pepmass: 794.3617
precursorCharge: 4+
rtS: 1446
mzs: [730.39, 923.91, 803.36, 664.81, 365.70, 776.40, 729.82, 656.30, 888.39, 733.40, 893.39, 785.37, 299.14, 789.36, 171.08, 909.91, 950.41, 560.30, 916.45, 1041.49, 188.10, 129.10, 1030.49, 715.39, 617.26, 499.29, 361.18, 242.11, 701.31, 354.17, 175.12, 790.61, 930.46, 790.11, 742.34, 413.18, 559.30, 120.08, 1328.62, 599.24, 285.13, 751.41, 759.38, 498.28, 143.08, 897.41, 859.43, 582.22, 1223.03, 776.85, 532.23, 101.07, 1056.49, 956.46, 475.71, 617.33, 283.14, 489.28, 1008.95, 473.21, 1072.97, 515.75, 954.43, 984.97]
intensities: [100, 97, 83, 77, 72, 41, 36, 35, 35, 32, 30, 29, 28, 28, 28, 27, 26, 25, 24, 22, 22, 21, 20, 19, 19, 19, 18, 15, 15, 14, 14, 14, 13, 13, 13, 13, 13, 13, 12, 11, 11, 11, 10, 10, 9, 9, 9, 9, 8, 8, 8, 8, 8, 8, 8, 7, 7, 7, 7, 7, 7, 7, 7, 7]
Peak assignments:
m/z 175.12: y1 +R
m/z 361.18: y3 +GE
m/z 489.28: y4 +K
m/z 617.33: y6 +GA
m/z 730.39: y7 +P(ox)
m/z 365.70: y7^2+
m/z 859.43: y8 +E
m/z 916.45: y9 +G
m/z 1030.49: y10 +N
m/z 515.75: y10^2+
m/z 1328.62: y13 +P(ox)GQ
m/z 664.81: y13^2+
m/z 785.37: y16^2+ +P(ox)GA
m/z 1056.49: y22^2+
m/z 742.34: y23^3+ +P(ox)
m/z 893.39: b9
m/z 950.41: b10 +G
m/z 475.71: b10^2+
m/z 532.23: b11^2+ +P(ox)
m/z 617.26: b13^2+ +P(ox)G
m/z 701.31: b15^2+ +PA
m/z 729.82: b16^2+ +G
m/z 803.36: b17^2+ +F
m/z 888.39: b19^2+ +P(ox)G
m/z 923.91: b20^2+ +A
m/z 1008.95: b22^2+ +P(ox)G
m/z 1072.97: b23^2+ +Q
m/z 1223.03: b26^2+ +NGE
m/z 656.30: y13-NH3^2+
m/z 776.85: y16-NH3^2+
m/z 790.11: prec-NH3^4+
m/z 143.08: int GP(ox)-CO
m/z 171.08: int GP(ox)
m/z 242.11: int P(ox)GA
m/z 283.14: int GPAG
m/z 299.14: int P(ox)GQ
m/z 413.18: int P(ox)GQN
m/z 599.24: int P(ox)GQNGE
m/z 101.07: imm Q
m/z 120.08: imm F
What it could be:
  GGP(ox)GERGEHGP(ox)P(ox)GPAGFP(ox)GAP(ox)GQNGEP(ox)GAKGER | 65%

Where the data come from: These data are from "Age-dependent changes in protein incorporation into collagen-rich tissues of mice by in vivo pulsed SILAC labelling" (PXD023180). The material is from Mus musculus. Sample conditions: treatment: pulsed SILAC heavy lysine diet. Digested with trypsin. The fragments were produced by HCD.